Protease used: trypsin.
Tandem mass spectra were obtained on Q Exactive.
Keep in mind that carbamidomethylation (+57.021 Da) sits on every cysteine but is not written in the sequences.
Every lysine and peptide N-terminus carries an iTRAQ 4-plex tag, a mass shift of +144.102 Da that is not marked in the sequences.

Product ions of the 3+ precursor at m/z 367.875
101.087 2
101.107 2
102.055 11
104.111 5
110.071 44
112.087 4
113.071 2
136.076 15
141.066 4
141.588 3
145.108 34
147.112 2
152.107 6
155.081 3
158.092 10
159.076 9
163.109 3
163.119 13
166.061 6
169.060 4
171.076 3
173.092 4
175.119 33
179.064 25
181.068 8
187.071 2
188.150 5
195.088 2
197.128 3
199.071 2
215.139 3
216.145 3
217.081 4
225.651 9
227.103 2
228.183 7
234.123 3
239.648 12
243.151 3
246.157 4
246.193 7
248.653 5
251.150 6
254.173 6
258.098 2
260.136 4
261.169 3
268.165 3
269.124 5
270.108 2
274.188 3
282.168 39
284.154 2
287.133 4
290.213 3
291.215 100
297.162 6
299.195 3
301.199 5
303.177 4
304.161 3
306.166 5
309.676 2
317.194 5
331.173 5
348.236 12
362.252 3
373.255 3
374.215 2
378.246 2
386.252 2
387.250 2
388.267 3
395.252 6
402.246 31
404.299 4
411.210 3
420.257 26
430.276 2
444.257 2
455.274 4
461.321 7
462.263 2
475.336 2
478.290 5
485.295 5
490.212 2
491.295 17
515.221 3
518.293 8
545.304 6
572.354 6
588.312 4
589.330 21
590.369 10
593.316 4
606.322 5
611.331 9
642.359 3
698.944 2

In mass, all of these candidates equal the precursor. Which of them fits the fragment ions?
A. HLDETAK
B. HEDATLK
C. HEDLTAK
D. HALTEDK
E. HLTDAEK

Answer: E, HLTDAEK. Matched b and y ions stand at 5 for A, 5 for B, 5 for C, 3 for D and 10 for E.

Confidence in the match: firm
What each peak is:
ion	m/z
y1 +K	291.215
y2 +E	420.257
y3 +A	491.295
y4 +D	606.322
b1 +H	282.168
b1²⁺	141.588
b2 +L	395.252
b3²⁺ +T	248.653
b4 +D	611.331
b4²⁺	306.166
y1-NH3	274.188
y2-H2O	402.246
y4-H2O	588.312
b3-H2O	478.290
b3-H2O²⁺	239.648
b4-H2O	593.316
b4-H2O²⁺	297.162
a1	254.173
int. DA-CO	159.076
int. DA	187.071
int. LT-H2O	197.128
int. TD-H2O	199.071
int. LT	215.139
int. TD	217.081
immonium E	102.055
immonium H	110.071
tag ion	145.108